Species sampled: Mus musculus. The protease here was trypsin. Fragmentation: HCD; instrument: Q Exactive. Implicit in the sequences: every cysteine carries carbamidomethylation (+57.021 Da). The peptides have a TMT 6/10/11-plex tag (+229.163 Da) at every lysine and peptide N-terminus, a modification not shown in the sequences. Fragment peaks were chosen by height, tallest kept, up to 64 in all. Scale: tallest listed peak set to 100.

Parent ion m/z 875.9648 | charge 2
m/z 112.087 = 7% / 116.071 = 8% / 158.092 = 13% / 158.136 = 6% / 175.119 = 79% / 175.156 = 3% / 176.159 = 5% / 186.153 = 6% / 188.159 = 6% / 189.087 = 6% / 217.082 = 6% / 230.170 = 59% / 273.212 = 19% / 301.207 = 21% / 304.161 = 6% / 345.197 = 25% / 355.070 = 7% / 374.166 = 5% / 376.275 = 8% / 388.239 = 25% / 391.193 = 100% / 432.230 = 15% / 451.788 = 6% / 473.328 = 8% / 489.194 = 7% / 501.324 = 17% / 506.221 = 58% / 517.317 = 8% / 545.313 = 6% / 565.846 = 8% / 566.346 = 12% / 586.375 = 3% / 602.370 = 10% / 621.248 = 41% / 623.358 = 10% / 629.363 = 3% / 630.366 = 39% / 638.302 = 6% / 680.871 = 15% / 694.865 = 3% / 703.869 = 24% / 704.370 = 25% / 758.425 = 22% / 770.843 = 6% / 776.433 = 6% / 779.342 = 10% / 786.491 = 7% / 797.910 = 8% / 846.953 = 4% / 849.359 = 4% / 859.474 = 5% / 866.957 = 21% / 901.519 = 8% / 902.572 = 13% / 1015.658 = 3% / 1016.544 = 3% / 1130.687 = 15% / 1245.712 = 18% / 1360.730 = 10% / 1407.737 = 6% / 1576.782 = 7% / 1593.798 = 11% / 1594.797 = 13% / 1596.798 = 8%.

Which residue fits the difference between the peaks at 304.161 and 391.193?
Spacing 87.032 -> serine (S), residue mass 87.032.

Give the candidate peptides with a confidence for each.
DSIKLDDDSER
Chance of being right: 99%

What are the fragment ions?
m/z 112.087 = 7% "imm. R-NH3" / 116.071 = 8% "?" / 158.092 = 13% "y(1)-NH3+" / 158.136 = 6% "?" / 175.119 = 79% "y(1)+" / 175.156 = 3% "?" / 176.159 = 5% "?" / 186.153 = 6% "?" / 188.159 = 6% "?" / 189.087 = 6% "internal SE-CO" / 217.082 = 6% "internal SE" / 230.170 = 59% "whole tag" / 273.212 = 19% "?" / 301.207 = 21% "?" / 304.161 = 6% "y(2)+" / 345.197 = 25% "b(1)+" / 355.070 = 7% "?" / 374.166 = 5% "y(3)-NH3+" / 376.275 = 8% "?" / 388.239 = 25% "?" / 391.193 = 100% "y(3)+" / 432.230 = 15% "b(2)+" / 451.788 = 6% "?" / 473.328 = 8% "?" / 489.194 = 7% "y(4)-NH3+" / 501.324 = 17% "?" / 506.221 = 58% "y(4)+" / 517.317 = 8% "a(3)+" / 545.313 = 6% "b(3)+" / 565.846 = 8% "b(6)++" / 566.346 = 12% "?" / 586.375 = 3% "internal KLD" / 602.370 = 10% "?" / 621.248 = 41% "y(5)+" / 623.358 = 10% "b(7)++" / 629.363 = 3% "?" / 630.366 = 39% "?" / 638.302 = 6% "?" / 680.871 = 15% "b(8)++" / 694.865 = 3% "y(10)-H2O++" / 703.869 = 24% "y(10)++" / 704.370 = 25% "y(10)++ iso1" / 758.425 = 22% "?" / 770.843 = 6% "?" / 776.433 = 6% "?" / 779.342 = 10% "?" / 786.491 = 7% "?" / 797.910 = 8% "?" / 846.953 = 4% "?" / 849.359 = 4% "y(7)+" / 859.474 = 5% "?" / 866.957 = 21% "p-H2O++" / 901.519 = 8% "?" / 902.572 = 13% "b(4)+" / 1015.658 = 3% "b(5)+" / 1016.544 = 3% "?" / 1130.687 = 15% "b(6)+" / 1245.712 = 18% "b(7)+" / 1360.730 = 10% "b(8)+" / 1407.737 = 6% "?" / 1576.782 = 7% "?" / 1593.798 = 11% "?" / 1594.797 = 13% "?" / 1596.798 = 8% "?".

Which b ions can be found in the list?
b1, b2, b3, b4, b5, b6, b7 and b8.

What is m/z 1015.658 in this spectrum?
The peak at m/z 1015.658 is the ion b(5)+, which here means the first 5 residues (DSIKL), charge 1+.

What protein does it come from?
Cullin-associated NEDD8-dissociated protein 1 (Cand1, Q6ZQ38), residues 37 to 47.

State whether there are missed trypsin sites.
Missed cleavages: 1; C-terminal to K4.